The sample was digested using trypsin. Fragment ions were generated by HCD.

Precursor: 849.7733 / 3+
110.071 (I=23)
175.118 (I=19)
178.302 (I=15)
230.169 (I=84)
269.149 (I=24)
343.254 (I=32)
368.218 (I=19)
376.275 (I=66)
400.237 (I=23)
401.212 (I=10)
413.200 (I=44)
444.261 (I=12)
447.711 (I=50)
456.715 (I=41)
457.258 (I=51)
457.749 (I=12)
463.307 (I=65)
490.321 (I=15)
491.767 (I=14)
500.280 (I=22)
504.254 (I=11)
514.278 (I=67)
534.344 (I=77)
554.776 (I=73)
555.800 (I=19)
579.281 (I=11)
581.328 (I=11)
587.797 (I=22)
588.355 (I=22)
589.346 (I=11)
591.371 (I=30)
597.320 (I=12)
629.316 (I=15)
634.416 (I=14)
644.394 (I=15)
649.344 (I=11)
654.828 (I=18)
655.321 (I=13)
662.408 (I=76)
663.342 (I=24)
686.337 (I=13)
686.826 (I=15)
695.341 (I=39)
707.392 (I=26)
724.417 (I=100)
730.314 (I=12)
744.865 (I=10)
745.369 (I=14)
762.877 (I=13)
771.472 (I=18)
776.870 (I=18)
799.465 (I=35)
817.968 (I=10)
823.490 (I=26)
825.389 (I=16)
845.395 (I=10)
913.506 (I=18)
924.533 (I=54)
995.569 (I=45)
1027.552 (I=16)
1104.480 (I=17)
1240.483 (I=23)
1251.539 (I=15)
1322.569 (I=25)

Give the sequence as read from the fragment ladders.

The neutral mass of the precursor (m/z 849.7733, 3+) is 2546.298 Da.

y series (read from the C-terminus; start 19.018, water plus a proton):
y1 376.275: +357.257 = K(+229.16)
y2 463.307: +87.032 = S
y3 534.344: +71.037 = A
y4 724.417: +190.073 = W(+3.99)
y5 823.490: +99.073 = V
y6 924.533: +101.043 = T
y7 995.569: +71.036 = A
Spacing between the final y ion and MH+: 1551.74 = residues not identified by this step

Start at 1.007 (a proton) and follow the b series from the N-terminus:
b1 343.254: +342.247 = L/I with the terminal +229.16
b2 490.321: +147.067 = F
b3 591.371: +101.050 = T
b4 662.408: +71.037 = A
b5 799.465: +137.057 = H
b6 913.506: +114.041 = N
b7 1027.552: +114.046 = N

b 1027.552 plus y 995.569 differs from the neutral mass plus two protons by 525.19 = residues not identified by this step

Partial sequence: (+229.16)-LFTAHNN[525.19 Da]ATVW(+3.99)ASK(+229.16). Each L may be isoleucine.

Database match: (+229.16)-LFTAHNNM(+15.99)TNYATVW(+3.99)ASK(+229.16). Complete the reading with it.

525.19 = M(+15.99)TNY (calculated 525.189)
Its calculated mass is 2546.299 Da, and the precursor gives 2546.298.

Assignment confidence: probable
Fragment assignments:
110.071	immonium H
230.169	whole tag
343.254	b1
376.275	y1
400.237	b5^2
457.258	b6^2
463.307	y2
490.321	b2
514.278	b7^2
534.344	y3
579.281	b8-17^2
587.797	b8^2
591.371	b3
629.316	b9-18^2
634.416	a4
644.394	b4-18
662.408	b4
686.337	b10-18^2
686.826	b10-17^2
695.341	b10^2
707.392	y4-17
724.417	y4
771.472	a5
776.870	b11^2
799.465	b5
823.490	y5
913.506	b6
924.533	y6
995.569	y7
1027.552	b7